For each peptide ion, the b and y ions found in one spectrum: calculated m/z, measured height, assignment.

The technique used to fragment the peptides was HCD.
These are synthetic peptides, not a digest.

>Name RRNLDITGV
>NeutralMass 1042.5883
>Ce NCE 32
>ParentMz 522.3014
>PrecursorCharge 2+
    118.0863 / 8 "y1"
    175.1077 / 10 "y2"
    270.6719 / 2 "b4²⁺"
    276.1554 / 7 "y3"
    328.1854 / 100 "b5²⁺"
    384.7274 / 5 "b6²⁺"
    389.2395 / 1 "y4"
    427.2524 / 2 "b3"
    435.2512 / 9 "b7²⁺"
    463.7620 / 9 "b8²⁺"
    655.3634 / 5 "b5"

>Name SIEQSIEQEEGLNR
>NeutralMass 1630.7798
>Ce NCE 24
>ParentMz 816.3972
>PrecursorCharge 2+
    175.1190 / 9 "y1"
    201.1234 / 29 "b2"
    289.1619 / 26 "y2"
    330.1660 / 20 "b3"
    402.2459 / 5 "y3"
    458.2245 / 13 "b4"
    459.2674 / 33 "y4"
    487.7305 / 2 "y8²⁺"
    545.2566 / 14 "b5"
    587.7886 / 2 "y10²⁺"
    588.3100 / 27 "y5"
    651.8179 / 11 "y11²⁺"
    658.3406 / 4 "b6"
    716.3392 / 14 "y12²⁺"
    717.3526 / 31 "y6"
    787.3832 / 4 "b7"
    845.4112 / 44 "y7"
    915.4418 / 4 "b8"
    974.4537 / 100 "y8"
    1044.4844 / 5 "b9"
    1087.5378 / 36 "y9"
    1173.5270 / 4 "b10"
    1174.5698 / 61 "y10"
    1230.5485 / 1 "b11"
    1302.6284 / 11 "y11"
    1343.6326 / 2 "b12"
    1431.6710 / 9 "y12"

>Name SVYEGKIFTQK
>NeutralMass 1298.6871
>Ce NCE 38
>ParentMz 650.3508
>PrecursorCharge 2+
    147.1128 / 41 "y1"
    187.1077 / 93 "b2"
    275.1714 / 29 "y2"
    350.1711 / 19 "b3"
    376.2191 / 75 "y3"
    382.7369 / 2 "y6²⁺"
    411.2476 / 11 "y7²⁺"
    475.7689 / 5 "y8²⁺"
    479.2137 / 6 "b4"
    523.2875 / 100 "y4"
    536.2351 / 3 "b5"
    557.3006 / 26 "y9²⁺"
    636.3715 / 51 "y5"
    664.3301 / 3 "b6"
    764.4665 / 11 "y6"
    777.4141 / 10 "b7"
    821.4880 / 64 "y7"
    924.4825 / 2 "b8"
    950.5306 / 36 "y8"
    1113.5939 / 34 "y9"

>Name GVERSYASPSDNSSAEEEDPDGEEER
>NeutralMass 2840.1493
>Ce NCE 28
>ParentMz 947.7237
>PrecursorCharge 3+
    175.1190 / 8 "y1"
    304.1616 / 7 "y2"
    416.1776 / 12 "y7²⁺"
    433.2041 / 7 "y3"
    619.2682 / 27 "y5"
    632.2836 / 8 "b12²⁺"
    675.7997 / 6 "b13²⁺"
    692.3362 / 9 "b6"
    734.2952 / 6 "y6"
    763.3734 / 27 "b7"
    831.3479 / 100 "y7"
    850.4053 / 51 "b8"
    946.3748 / 27 "y8"
    947.4581 / 64 "b9"
    996.3829 / 4 "y18²⁺"
    1034.4901 / 8 "b10"
    1075.4175 / 23 "y9"
    1149.5171 / 10 "b11"
    1204.4601 / 24 "y10"
    1263.5601 / 7 "b12"
    1333.5026 / 19 "y11"
    1404.5398 / 13 "y12"
    1437.6240 / 8 "b14"
    1508.6611 / 5 "b15"

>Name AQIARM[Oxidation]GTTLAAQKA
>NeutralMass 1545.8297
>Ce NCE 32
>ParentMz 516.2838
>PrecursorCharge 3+
    200.1030 / 100 "b2"
    218.1499 / 40 "y2"
    301.1870 / 2 "y6²⁺"
    313.1870 / 8 "b3"
    346.2085 / 9 "y3"
    384.2242 / 3 "b4"
    417.2456 / 23 "y4"
    423.2185 / 2 "b8²⁺"
    473.7424 / 3 "b9²⁺"
    488.2827 / 46 "y5"
    504.2632 / 3 "y10²⁺"
    530.2844 / 2 "b10²⁺"
    565.8030 / 2 "b11²⁺"
    582.3137 / 7 "y11²⁺"
    601.3668 / 15 "y6"
    617.8323 / 37 "y12²⁺"
    674.3743 / 81 "y13²⁺"
    702.4145 / 10 "y7"
    738.4036 / 4 "y14²⁺"
    744.3821 / 4 "b7"
    803.4622 / 3 "y8"
    845.4298 / 6 "b8"
    860.4836 / 6 "y9"
    946.4775 / 10 "b9"
    1130.5986 / 13 "b11"

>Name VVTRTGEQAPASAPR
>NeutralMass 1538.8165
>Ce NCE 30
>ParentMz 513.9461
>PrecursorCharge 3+
    199.1441 / 15 "b2"
    272.1717 / 2 "y2"
    299.6690 / 66 "y6²⁺"
    335.1876 / 3 "y7²⁺"
    343.2088 / 3 "y3"
    372.2060 / 1 "b7²⁺"
    430.2408 / 21 "y4"
    436.2352 / 12 "b8²⁺"
    471.7538 / 5 "b9²⁺"
    501.2780 / 20 "y5"
    598.3307 / 100 "y6"
    669.3679 / 8 "y7"
    671.3471 / 44 "y13²⁺"
    720.8813 / 10 "y14²⁺"
    743.4046 / 17 "b7"
    871.4632 / 19 "b8"
    942.5003 / 29 "b9"

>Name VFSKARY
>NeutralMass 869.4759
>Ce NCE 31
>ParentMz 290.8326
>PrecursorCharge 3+
    182.0812 / 2 "y1"
    269.1608 / 11 "y4²⁺"
    312.6768 / 26 "y5²⁺"
    338.1823 / 9 "y2"
    386.2110 / 8 "y6²⁺"
    409.2194 / 92 "y3"
    537.3143 / 54 "y4"
    624.3464 / 100 "y5"

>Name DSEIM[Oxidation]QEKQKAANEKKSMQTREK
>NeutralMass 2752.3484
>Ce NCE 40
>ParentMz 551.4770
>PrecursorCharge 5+
    147.1128 / 13 "y1"
    203.0663 / 28 "b2"
    276.1554 / 5 "y2"
    332.1089 / 10 "b3"
    396.7053 / 3 "y6²⁺"
    432.2565 / 7 "y3"
    440.2213 / 15 "y7²⁺"
    460.2418 / 4 "y11³⁺"
    483.9208 / 4 "y12³⁺"
    497.2366 / 10 "b13³⁺"
    504.2688 / 22 "y8²⁺"
    507.5998 / 5 "y13³⁺"
    533.3042 / 23 "y4"
    550.2982 / 6 "y14³⁺"
    568.3162 / 21 "y9²⁺"
    617.2926 / 3 "b10²⁺"
    632.8375 / 10 "y10²⁺"
    661.3628 / 35 "y5"
    678.6968 / 6 "y17³⁺"
    689.8590 / 16 "y11²⁺"
    721.3831 / 7 "y18³⁺"
    725.3776 / 35 "y12²⁺"
    760.8961 / 36 "y13²⁺"
    770.3948 / 16 "y19³⁺"
    792.4033 / 29 "y6"
    824.9436 / 16 "y14²⁺"
    879.4353 / 100 "y7"
    888.9729 / 7 "y15²⁺"
    953.0204 / 5 "y16²⁺"
    1007.5302 / 42 "y8"
    1017.5417 / 4 "y17²⁺"
    1135.6252 / 7 "y9"

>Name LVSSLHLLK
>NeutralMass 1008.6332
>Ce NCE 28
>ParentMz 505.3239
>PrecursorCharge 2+
    147.1128 / 5 "y1"
    213.1598 / 25 "b2"
    260.1969 / 3 "y2"
    300.1918 / 1 "b3"
    373.2809 / 2 "y3"
    399.2476 / 10 "y7²⁺"
    448.7818 / 6 "y8²⁺"
    510.3398 / 4 "y4"
    623.4239 / 4 "y5"
    637.3668 / 2 "b6"
    710.4559 / 8 "y6"
    750.4509 / 3 "b7"
    797.4880 / 100 "y7"
    863.5349 / 2 "b8"
    896.5564 / 11 "y8"

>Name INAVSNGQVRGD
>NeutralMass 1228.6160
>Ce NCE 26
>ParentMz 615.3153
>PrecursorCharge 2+
    228.1343 / 32 "b2"
    299.1714 / 49 "b3"
    347.1674 / 10 "y3"
    398.2398 / 11 "b4"
    416.6990 / 1 "y8²⁺"
    446.2358 / 6 "y4"
    466.2332 / 2 "y9²⁺"
    485.2718 / 2 "b5"
    501.7518 / 4 "y10²⁺"
    520.2858 / 2 "b10²⁺"
    558.7733 / 5 "y11²⁺"
    574.2944 / 3 "y5"
    599.3148 / 1 "b6"
    631.3158 / 14 "y6"
    745.3588 / 18 "y7"
    832.3907 / 100 "y8"
    931.4592 / 30 "y9"
    1002.4963 / 38 "y10"
    1116.5392 / 9 "y11"

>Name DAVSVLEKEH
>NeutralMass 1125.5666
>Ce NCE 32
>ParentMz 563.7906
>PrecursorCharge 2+
    156.0768 / 37 "y1"
    187.0713 / 82 "b2"
    285.1194 / 13 "y2"
    286.1397 / 37 "b3"
    328.1741 / 5 "y5²⁺"
    373.1718 / 21 "b4"
    377.7083 / 9 "y6²⁺"
    413.2143 / 27 "y3"
    421.2243 / 34 "y7²⁺"
    421.7346 / 12 "b8²⁺"
    470.7585 / 35 "y8²⁺"
    472.2402 / 4 "b5"
    486.2558 / 2 "b9²⁺"
    506.2771 / 6 "y9²⁺"
    542.2569 / 30 "y4"
    585.3243 / 2 "b6"
    655.3409 / 72 "y5"
    754.4094 / 30 "y6"
    841.4414 / 100 "y7"
    842.4618 / 33 "b8"
    940.5098 / 11 "y8"
    971.5044 / 5 "b9"

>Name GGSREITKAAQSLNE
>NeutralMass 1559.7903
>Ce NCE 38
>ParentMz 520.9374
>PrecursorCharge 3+
    115.0502 / 4 "b2"
    148.0604 / 100 "y1"
    262.1034 / 45 "y2"
    351.1825 / 2 "b7²⁺"
    358.1833 / 11 "b4"
    415.2299 / 10 "b8²⁺"
    450.7485 / 25 "b9²⁺"
    486.2671 / 28 "b10²⁺"
    487.2259 / 20 "b5"
    550.2964 / 18 "b11²⁺"
    593.8124 / 20 "b12²⁺"
    600.3100 / 40 "b6"
    650.3544 / 4 "b13²⁺"
    701.3577 / 51 "b7"
    707.3759 / 6 "b14²⁺"
    829.4526 / 21 "b8"
    900.4897 / 15 "b9"
    971.5269 / 9 "b10"
    1099.5854 / 4 "b11"

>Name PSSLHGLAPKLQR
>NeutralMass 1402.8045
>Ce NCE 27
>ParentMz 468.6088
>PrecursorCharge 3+
    175.1190 / 7 "y1"
    185.0921 / 10 "b2"
    261.6372 / 3 "b5²⁺"
    272.1241 / 4 "b3"
    290.1479 / 12 "b6²⁺"
    303.1775 / 3 "y2"
    321.2083 / 27 "y5²⁺"
    346.6899 / 13 "b7²⁺"
    356.7269 / 9 "y6²⁺"
    382.2085 / 13 "b8²⁺"
    385.2082 / 3 "b4"
    416.2616 / 9 "y3"
    441.7796 / 11 "y8²⁺"
    494.7823 / 1 "b10²⁺"
    510.3091 / 42 "y9²⁺"
    522.2671 / 4 "b5"
    544.3566 / 4 "y4"
    566.8511 / 10 "y10²⁺"
    579.2885 / 5 "b6"
    610.3671 / 48 "y11²⁺"
    641.4093 / 39 "y5"
    653.8831 / 100 "y12²⁺"
    692.3726 / 4 "b7"
    712.4464 / 15 "y6"
    763.4097 / 11 "b8"
    825.5305 / 5 "y7"
    882.5519 / 17 "y8"